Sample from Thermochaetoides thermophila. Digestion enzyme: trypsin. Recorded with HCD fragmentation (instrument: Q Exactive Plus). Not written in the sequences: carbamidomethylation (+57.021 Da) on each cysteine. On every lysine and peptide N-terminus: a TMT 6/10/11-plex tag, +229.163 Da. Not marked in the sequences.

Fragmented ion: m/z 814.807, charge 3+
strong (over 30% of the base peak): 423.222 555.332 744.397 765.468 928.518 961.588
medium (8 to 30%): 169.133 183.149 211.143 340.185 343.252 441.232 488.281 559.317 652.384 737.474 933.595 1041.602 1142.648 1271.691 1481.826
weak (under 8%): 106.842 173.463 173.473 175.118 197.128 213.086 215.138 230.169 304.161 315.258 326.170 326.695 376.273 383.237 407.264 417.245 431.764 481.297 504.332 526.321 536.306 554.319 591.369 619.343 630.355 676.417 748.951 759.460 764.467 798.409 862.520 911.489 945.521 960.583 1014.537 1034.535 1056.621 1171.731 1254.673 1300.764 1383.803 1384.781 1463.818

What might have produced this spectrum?
LPDPLPVPIETLIANAAALER (firm)

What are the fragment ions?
{"169.13": "internal PV-CO", "175.12": "y1", "183.15": "internal PL-CO", "197.13": "internal PV", "211.14": "internal PL", "213.09": "internal PD", "215.14": "internal TL", "230.17": "whole tag", "304.16": "y2", "315.26": "a1", "326.17": "internal DPL", "340.19": "internal PIE", "343.25": "b1", "407.26": "internal PLPV", "417.25": "y3", "423.22": "internal PDPL", "441.23": "internal PIET", "488.28": "y4", "536.31": "internal PVPIE", "554.32": "internal PIETL", "555.33": "b3", "559.32": "y5", "619.34": "internal PDPLPV", "630.36": "y6", "652.38": "b4", "737.47": "a5", "744.40": "y7", "765.47": "b5", "798.41": "y8-NH3", "862.52": "b6", "911.49": "y9-NH3", "928.52": "y9", "933.60": "a7", "961.59": "b7", "1041.60": "y10", "1142.65": "y11", "1171.73": "b9", "1254.67": "y12-NH3", "1271.69": "y12", "1300.76": "b10", "1383.80": "b11-H2O", "1384.78": "y13", "1463.82": "y14-H2O", "1481.83": "y14"}

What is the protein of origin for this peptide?
Rab GTPase activator-like protein (CTHT_0029820, G0S8G7, Chaetomium thermophilum), residues 322 to 342.

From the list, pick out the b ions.
b1, b3, b4, b5, b6, b7, b9 and b10.